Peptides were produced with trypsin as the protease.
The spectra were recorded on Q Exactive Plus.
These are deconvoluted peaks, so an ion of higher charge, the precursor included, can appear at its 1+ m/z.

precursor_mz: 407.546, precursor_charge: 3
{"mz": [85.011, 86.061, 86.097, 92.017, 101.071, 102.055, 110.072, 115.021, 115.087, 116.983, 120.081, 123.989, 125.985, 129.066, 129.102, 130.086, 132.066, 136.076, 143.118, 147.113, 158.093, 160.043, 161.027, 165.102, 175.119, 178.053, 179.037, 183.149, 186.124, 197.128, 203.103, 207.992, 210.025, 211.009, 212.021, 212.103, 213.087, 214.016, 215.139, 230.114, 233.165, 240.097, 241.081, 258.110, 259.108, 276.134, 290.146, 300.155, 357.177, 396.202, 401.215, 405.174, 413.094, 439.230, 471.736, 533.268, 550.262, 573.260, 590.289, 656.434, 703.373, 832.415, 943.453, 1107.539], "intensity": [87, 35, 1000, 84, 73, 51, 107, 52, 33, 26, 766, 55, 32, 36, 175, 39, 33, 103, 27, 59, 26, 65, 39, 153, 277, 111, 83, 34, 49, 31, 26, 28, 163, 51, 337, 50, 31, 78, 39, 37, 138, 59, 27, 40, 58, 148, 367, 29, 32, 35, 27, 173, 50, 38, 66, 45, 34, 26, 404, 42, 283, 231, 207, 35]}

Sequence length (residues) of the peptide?
10 amino acid residues.

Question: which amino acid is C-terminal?
Arginine (R).

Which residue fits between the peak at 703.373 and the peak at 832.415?
They sit 129.042 apart, and that matches glutamate (E) (residue mass 129.043).

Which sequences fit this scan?
LFQEIGKDDR, secure

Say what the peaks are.
175.119  y1
290.146  y2
405.174  y3
533.268  y4
590.289  y5
703.373  y6
832.415  y7
1107.539  y9
158.093  y1-NH3
573.260  y5-NH3
943.453  y8-NH3
471.736  y8-H2O++
233.165  a2
186.124  int. GK
230.114  int. QE-CO
240.097  int. QE-H2O
258.110  int. QE
276.134  int. FQ
300.155  int. EIG
86.097  Imm-L/I
101.071  Imm-Q
102.055  Imm-E
120.081  Imm-F

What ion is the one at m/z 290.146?
Assignment for m/z 290.146: y2, i.e. the last 2 residues (DR), charge 1+.

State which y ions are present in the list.
y1, y2, y3, y4, y5, y6, y7 and y9.